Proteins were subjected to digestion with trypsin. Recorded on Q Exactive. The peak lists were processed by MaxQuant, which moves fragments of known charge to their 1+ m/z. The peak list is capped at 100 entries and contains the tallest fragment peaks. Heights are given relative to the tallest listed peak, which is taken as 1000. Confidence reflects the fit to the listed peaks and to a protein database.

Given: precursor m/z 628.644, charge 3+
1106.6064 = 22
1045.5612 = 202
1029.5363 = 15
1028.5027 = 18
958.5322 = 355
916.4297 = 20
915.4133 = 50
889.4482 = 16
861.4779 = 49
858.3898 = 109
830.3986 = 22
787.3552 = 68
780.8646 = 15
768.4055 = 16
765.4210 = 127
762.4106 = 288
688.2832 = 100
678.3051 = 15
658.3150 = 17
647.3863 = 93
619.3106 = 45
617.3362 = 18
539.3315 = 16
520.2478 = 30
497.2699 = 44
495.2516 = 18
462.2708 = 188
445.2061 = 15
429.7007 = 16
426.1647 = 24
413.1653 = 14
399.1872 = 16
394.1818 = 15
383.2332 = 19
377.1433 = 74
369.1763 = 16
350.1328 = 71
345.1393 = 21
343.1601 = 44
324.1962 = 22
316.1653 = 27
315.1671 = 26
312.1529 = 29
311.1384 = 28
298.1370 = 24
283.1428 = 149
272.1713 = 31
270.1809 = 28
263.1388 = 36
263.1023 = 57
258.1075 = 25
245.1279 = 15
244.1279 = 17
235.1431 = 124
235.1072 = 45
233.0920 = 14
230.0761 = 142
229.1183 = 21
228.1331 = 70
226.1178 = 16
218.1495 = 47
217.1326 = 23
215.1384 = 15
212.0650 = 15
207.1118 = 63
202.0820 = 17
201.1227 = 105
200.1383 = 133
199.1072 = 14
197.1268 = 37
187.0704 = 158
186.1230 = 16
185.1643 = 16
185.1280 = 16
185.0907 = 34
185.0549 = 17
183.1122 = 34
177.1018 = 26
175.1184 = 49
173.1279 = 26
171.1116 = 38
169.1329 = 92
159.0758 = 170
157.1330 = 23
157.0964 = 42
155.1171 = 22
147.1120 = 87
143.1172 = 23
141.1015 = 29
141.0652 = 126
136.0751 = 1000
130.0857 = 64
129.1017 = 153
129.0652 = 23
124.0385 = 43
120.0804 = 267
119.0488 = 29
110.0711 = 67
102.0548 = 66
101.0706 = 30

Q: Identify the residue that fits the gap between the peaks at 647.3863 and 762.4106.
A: Measured gap 115.0243 versus residue mass 115.0269: a match to asparagine (N) with deamidation.

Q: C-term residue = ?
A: The residue is lysine (K).

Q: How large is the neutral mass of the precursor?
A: The m/z less the proton mass (1.00728), all multiplied by 3, is 1882.910 Da.

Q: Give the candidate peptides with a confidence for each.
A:
  GEYFDNISPVN[Deamidated]GKPFAK | near certain, 99%

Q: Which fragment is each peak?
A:
y1 147.1120
y2 218.1495
y3 2+ 183.1122
y4 462.2708
y6 647.3863
y6 2+ 324.1962
y7 762.4106
y8 861.4779
y9 958.5322
y10 1045.5612
b2 187.0704
b3 350.1328
y1-H2O 129.1017
y1-NH3 130.0857
y2-H2O 200.1383
y2-NH3 201.1227
a2 159.0758
int SP-CO 157.0964
int PV-CO 169.1329
int SP 185.0907
int GK 186.1230
int PV 197.1268
int DN-CO 202.0820
int PF-CO 217.1326
int NI 228.1331
int DN 230.0761
int FD-CO 235.1072
int PF 245.1279
int FD 263.1023
int YF-CO 283.1428
int YF 311.1384
int PVN[Deamidated] 312.1529
int NIS 315.1671
int PFA 316.1653
int DNI 343.1601
int PVN[Deamidated]G 369.1763
int FDN 377.1433
int SPVN[Deamidated] 399.1872
int YFD 426.1647
int PVN[Deamidated]GK 497.2699
Imm-E 102.0548
Imm-F 120.0804
Imm-Y 136.0751

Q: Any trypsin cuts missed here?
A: Missed cleavages: none.